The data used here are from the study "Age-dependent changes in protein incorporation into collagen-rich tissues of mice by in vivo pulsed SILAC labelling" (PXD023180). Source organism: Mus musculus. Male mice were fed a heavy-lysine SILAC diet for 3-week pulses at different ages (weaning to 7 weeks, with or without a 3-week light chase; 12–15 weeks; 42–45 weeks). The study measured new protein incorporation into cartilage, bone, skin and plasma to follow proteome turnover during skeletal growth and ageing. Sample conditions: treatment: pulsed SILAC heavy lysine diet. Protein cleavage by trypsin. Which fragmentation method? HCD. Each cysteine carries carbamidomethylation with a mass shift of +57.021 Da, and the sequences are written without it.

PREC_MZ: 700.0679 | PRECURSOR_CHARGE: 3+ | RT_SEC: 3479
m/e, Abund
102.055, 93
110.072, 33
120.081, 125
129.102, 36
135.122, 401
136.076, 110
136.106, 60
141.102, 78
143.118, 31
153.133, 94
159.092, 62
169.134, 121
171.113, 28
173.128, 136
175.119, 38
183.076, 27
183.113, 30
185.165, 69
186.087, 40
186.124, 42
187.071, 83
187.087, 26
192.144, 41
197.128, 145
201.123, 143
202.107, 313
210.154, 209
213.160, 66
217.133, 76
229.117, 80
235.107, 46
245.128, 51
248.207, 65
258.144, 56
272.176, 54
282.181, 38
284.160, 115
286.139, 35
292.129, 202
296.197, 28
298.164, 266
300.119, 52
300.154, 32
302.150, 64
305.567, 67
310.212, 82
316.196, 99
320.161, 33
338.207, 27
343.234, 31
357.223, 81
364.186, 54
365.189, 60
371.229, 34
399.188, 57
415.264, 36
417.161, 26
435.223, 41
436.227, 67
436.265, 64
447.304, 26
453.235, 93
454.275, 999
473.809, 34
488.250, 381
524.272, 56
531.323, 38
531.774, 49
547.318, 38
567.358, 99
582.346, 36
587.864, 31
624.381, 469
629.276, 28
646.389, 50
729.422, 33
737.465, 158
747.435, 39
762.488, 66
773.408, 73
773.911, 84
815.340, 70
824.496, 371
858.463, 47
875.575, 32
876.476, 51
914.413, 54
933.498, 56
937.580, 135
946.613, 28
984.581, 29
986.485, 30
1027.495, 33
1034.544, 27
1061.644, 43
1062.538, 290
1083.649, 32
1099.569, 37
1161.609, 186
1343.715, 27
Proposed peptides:
- K(+6)LPSDVTEGEVISLGLPFGK(+6), high
Formula: C83[13C]12H156N22O30
Theoretical neutral mass: 2097.1760 Da
Precursor mass error: +2.8 ppm
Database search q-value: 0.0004
From protein: Polypyrimidine tract-binding protein 1 (Ptbp1, P17225)
Residues: 64-83
Protein's organism: Mus musculus
Neutral mass: 2097.182 Da
Residues the ladder does not order: K1-L2, P3-D5
Peaks accounted for:
* 454.275 = y4
* 624.381 = y6
* 135.122 = y1-H2O
* 824.496 = y8
* 1062.538 = b10
* 210.154 = y2
* 1161.609 = b11
* 737.465 = y7
* 201.123 = internal VT
* 173.128 = internal VT-CO
* 937.580 = y9
* 120.081 = imm(F)
* 567.358 = y5
* 153.133 = y1
* 102.055 = imm(E)
* 187.071 = internal EG
* 357.223 = y3
* 229.117 = internal EV
* 217.133 = internal PF-CO
* 185.165 = internal VI-CO
* 213.160 = internal VI
* 248.207 = b2
* 436.265 = y4-H2O
* 302.150 = internal PFG
* 136.106 = y1-NH3
* 399.188 = internal PSDV
* 258.144 = internal SLG
* 933.498 = b9
* 300.119 = internal PSD
* 245.128 = internal PF
* 876.476 = b8
* 646.389 = b6
* 531.774 = b10^2
* 858.463 = b8-H2O
* 192.144 = y2-H2O
* 747.435 = b7
* 547.318 = b5
* 415.264 = b4-NH3
* 286.139 = internal GEV
* 371.229 = internal ISLG
* 729.422 = b7-H2O
* 143.118 = internal LG-CO
* 183.113 = internal VT-H2O
* 171.113 = internal LG
* 629.276 = internal PSDVTE
* 1034.544 = a10
* 1343.715 = b13-H2O
* 417.161 = internal TEGE